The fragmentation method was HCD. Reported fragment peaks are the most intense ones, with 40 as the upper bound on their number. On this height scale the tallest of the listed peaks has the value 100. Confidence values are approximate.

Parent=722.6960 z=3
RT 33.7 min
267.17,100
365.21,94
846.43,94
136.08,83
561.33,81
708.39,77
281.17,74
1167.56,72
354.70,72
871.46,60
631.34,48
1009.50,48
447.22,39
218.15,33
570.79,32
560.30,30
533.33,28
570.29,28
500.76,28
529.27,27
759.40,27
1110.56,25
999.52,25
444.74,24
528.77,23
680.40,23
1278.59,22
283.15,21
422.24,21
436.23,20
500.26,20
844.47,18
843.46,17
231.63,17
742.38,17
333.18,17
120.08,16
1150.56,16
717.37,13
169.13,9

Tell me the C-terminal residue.
K (lysine).

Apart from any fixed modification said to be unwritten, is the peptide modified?
No.

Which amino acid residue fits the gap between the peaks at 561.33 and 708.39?
Peak-to-peak difference 147.06; matches phenylalanine (F), residue mass 147.07.

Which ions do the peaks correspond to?
218.15 → y2
333.18 → y3
447.22 → y4
560.30 → y5
631.34 → y6
759.40 → y7
846.43 → y8
1009.50 → y9
1167.56 → y11
365.21 → b3
231.63 → b4(2+)
561.33 → b5
281.17 → b5(2+)
708.39 → b6
354.70 → b6(2+)
871.46 → b7
436.23 → b7(2+)
999.52 → b8
500.26 → b8(2+)
528.77 → b9(2+)
742.38 → y7-17
1278.59 → y12-17
570.29 → b10-18(2+)
570.79 → b10-17(2+)
533.33 → a5
680.40 → a6
843.46 → a7
120.08 → imm(F)
136.08 → imm(Y)
529.27 → b9(2+) iso1

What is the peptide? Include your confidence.
RAHPVFYQGTYSQALNDAK [near certain, 99%]